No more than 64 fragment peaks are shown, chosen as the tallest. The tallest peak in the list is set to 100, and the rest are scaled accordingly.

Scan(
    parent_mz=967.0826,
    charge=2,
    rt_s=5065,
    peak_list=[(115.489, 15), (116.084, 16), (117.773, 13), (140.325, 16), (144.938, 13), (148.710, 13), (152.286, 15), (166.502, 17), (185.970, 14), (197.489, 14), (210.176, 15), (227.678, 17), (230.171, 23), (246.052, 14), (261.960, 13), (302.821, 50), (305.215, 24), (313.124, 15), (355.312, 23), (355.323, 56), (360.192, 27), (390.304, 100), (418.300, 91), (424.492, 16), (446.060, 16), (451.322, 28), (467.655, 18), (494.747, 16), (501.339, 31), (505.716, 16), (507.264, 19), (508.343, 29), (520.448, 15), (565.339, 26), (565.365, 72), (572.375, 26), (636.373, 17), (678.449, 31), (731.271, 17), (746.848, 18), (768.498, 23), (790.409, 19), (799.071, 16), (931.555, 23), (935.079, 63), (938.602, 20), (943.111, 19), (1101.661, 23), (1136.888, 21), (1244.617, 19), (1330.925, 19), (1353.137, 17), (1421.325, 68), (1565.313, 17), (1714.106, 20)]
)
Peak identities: 451.322 y(1) +K(tmtpro); 508.343 y(2) +G; 565.365 y(3) +G; 678.449 y(4) +L; 938.602 y(6) +FI; 1101.661 y(7) +Y; 418.300 b(1) +(tmtpro)-I; 565.339 b(2) +M(ox); 636.373 b(3) +A; 501.339 b(2)-CH4SO; 572.375 b(3)-CH4SO; 768.498 b(5)-CH4SO; 931.555 b(6)-CH4SO; 390.304 a(1); 935.079 prec-CH4SO^2; 360.192 int PVY; 507.264 int PVYF; 305.215 tag ion
Ranking:
1. (tmtpro)-IM(ox)APVYFILGGK(tmtpro) (very high)
Formula: C80[13C]14H151N15[15N]4O21S
Theoretical neutral mass: 1932.1404 Da
Error: +5.3 ppm
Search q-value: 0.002
Species: Mus musculus

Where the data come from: The biological source of the sample is Mus musculus. Sample conditions: run type: fraction series; material: white adipose tissue; fraction: basic pH reverse phase fraction 40. Digestion enzyme: trypsin. Mass spectrometer: Q Exactive HF. Fragmentation method: HCD.